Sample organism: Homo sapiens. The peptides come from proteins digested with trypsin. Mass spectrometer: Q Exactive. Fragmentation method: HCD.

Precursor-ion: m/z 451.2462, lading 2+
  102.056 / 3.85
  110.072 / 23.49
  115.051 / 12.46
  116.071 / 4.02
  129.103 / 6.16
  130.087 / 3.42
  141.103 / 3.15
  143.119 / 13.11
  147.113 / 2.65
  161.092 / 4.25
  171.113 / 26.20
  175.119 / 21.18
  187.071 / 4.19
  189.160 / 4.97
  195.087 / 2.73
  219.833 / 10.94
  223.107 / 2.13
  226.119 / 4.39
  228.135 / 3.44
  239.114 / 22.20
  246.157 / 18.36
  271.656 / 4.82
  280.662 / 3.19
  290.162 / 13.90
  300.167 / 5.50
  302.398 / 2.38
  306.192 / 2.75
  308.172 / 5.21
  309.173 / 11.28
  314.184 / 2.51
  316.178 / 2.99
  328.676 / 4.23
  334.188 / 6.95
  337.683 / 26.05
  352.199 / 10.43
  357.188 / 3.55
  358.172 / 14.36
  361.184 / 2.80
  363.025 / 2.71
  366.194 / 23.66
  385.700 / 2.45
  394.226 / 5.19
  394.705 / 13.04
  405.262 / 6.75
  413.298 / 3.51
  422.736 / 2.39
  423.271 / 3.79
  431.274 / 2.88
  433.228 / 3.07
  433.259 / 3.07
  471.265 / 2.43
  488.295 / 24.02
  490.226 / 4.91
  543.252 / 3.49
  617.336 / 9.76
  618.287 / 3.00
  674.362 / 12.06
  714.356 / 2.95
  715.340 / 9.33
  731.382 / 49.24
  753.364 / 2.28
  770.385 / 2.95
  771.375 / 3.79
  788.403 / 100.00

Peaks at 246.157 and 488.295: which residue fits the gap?
Observed difference: 242.138. Matching residue: lysine (K) with a diglycine remnant of ubiquitin. Residue mass: 242.138.

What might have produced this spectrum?
LGGGEK(gg)AR, probability 99%

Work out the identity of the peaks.
- imm(E), 102.056
- internal GG, 115.051
- a(2), 143.119
- b(2), 171.113
- y(1), 175.119
- internal GE, 187.071
- b(3), 228.135
- y(2), 246.157
- y(4)-H2O 2+, 300.167
- y(4) 2+, 309.173
- internal K(gg)A, 314.184
- b(6) 2+, 328.676
- y(5) 2+, 337.683
- y(6)-H2O 2+, 357.188
- y(6) 2+, 366.194
- y(7)-H2O 2+, 385.700
- y(7) 2+, 394.705
- y(3)-NH3, 471.265
- y(3), 488.295
- y(4), 617.336
- y(5), 674.362
- y(6)-NH3, 714.356
- y(6), 731.382
- y(7)-H2O, 770.385
- y(7)-NH3, 771.375
- y(7), 788.403

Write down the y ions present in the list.
y1, y2, y3, y4, y5, y6 and y7.